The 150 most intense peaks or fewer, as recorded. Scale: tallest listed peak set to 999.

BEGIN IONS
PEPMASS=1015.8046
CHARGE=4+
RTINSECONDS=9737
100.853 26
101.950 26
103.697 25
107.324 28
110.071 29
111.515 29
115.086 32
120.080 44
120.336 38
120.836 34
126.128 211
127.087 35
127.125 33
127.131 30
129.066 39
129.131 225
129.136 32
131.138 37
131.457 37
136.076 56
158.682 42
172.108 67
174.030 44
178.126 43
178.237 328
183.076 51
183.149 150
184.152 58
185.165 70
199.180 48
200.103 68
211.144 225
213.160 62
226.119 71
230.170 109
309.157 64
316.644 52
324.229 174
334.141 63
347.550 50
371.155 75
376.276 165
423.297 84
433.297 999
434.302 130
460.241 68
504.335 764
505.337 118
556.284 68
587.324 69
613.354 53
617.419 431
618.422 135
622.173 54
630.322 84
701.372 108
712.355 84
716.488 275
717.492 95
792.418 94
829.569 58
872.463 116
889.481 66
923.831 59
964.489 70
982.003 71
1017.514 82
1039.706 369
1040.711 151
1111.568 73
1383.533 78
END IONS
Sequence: QAPQTIHLPSGEILDVFDAAEQYQQAGLPLIVLAGK(+229.16) - fairly confident
Formula: C182[13C]4H296N45[15N]O55
Theoretical neutral mass: 4059.1884 Da
Mass error: +0.2 ppm
Matched intensity: 74%
Organism: Felis catus
Precursor neutral mass: 4059.189 Da
Order not shown by the fragments: Q1-A2, P3-L8, P9-E12, I13-L28, P29-L30
Annotation: 110.07 imm. H, 120.08 imm. F, 126.13 reporter ion, 127.13 reporter ion, 127.13 reporter ion, 129.07 internal AG, 129.13 reporter ion, 129.14 reporter ion, 131.14 reporter ion, 136.08 imm. Y, 172.11 a2+, 183.08 b2-NH3+, 183.15 internal LP-CO, 185.17 internal IV-CO, 200.10 b2+, 211.14 internal LP, 213.16 internal IV, 226.12 internal PQ, 230.17 intact tag, 324.23 internal LPL, 334.14 internal FDA, 371.16 internal PSGE, 376.28 y1+, 423.30 internal PLIV, 433.30 y2+, 434.30 y2+ 13C, 504.34 y3+, 505.34 y3+ 13C, 617.42 y4+, 618.42 y4+ 13C, 630.32 b12++, 716.49 y5+, 717.49 y5+ 13C, 829.57 y6+, 872.46 b8-NH3+, 889.48 b8+, 1039.71 y8+, 1040.71 y8+ 13C

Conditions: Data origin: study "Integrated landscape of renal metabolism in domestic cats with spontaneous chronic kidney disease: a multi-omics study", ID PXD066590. Species: Felis catus. Experimental condition: material: kidney medulla. Enzymatic digestion was performed using trypsin. Mass spectrometer used: Orbitrap Fusion Lumos.